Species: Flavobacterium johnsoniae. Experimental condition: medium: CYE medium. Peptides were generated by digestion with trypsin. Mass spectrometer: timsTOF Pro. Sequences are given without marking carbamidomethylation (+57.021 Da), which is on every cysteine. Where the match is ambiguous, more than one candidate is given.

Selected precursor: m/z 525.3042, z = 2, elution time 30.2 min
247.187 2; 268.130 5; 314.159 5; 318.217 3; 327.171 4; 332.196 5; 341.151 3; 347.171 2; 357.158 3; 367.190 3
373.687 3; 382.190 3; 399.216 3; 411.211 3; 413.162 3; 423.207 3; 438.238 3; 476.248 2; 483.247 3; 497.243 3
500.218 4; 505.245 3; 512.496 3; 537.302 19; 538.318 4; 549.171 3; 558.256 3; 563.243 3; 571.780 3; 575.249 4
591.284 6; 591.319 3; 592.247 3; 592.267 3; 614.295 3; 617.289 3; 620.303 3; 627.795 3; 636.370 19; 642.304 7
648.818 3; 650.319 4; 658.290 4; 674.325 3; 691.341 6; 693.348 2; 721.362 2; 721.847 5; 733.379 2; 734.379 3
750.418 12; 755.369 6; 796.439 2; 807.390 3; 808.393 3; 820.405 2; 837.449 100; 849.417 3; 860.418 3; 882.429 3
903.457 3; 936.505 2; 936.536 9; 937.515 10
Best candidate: IVSNVGYAVK
Posterior probability: 99%
Next best: none
Theoretical neutral mass: 1048.5917 Da; Error: +2.0 ppm; Matched intensity: 44%; Cleavages seen: 6 of 9; Protein: TonB-dependent transporter Oar-like beta-barrel domain-containing protein (Fjoh_3920, A5FCY5); Organism: Flavobacterium johnsoniae; Stretches of unproven order: G6-Y7, A8-K10
Annotated peaks: 537.302: y5; 636.370: y6; 733.379: b7; 750.418: y7; 820.405: y8-NH3; 837.449: y8; 936.505: y9